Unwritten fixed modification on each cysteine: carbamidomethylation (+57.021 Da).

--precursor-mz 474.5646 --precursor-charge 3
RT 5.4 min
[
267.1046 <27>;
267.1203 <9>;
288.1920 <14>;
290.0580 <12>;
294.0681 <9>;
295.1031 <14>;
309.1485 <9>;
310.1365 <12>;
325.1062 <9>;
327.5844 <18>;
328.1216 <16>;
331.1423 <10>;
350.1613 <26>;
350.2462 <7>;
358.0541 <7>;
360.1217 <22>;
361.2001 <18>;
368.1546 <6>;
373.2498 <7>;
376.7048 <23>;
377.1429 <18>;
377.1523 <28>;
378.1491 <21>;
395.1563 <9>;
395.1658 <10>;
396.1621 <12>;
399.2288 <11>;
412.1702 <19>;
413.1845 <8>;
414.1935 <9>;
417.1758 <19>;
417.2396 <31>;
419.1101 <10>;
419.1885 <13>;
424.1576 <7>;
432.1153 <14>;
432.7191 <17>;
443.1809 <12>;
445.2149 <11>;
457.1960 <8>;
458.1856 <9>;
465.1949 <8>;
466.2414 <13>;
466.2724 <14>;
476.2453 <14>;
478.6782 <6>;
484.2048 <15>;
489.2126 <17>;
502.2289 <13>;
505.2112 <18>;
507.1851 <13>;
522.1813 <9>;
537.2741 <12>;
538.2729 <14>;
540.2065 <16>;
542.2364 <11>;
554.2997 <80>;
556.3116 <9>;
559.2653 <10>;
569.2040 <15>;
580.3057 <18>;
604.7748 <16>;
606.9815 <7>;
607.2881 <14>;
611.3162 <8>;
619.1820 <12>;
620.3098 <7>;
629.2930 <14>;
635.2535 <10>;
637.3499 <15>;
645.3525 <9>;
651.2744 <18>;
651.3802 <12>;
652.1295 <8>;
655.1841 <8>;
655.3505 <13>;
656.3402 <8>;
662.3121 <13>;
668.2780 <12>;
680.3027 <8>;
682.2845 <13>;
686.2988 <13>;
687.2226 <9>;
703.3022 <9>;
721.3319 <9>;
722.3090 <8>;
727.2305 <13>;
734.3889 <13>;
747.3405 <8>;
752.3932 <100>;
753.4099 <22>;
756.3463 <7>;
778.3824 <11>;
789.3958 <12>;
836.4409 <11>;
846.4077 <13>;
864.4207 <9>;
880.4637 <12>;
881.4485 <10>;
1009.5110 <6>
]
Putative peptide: FQHEQPTHEIR [high, 99%]
Mass error: -9.0 ppm | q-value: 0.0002 | Measured neutral mass: 1420.672 Da | Order not fixed by the main ion series: F1-H3, E9-R11
Marked peaks: 752.3932 [y6]; 554.2997 [y4]; 417.2396 [y3]; 376.7048 [y6++]; 637.3499 [y5-H2O]; 629.2930 [y10-NH3++]; 655.3505 [y5]; 734.3889 [y6-H2O]; 537.2741 [y4-NH3]; 396.1621 [b3-NH3]; 880.4637 [y7]; 542.2364 [b4]; 399.2288 [y3-H2O]; 395.1658 [QHE internal]; 368.1546 [THE internal]; 1009.5110 [y8]

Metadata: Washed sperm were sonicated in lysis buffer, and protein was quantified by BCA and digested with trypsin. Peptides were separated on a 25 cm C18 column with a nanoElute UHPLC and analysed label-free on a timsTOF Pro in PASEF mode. Sample details: organism: Macaca fascicularis; material: sperm. enzyme=trypsin. Acquisition instrument: timsTOF Pro.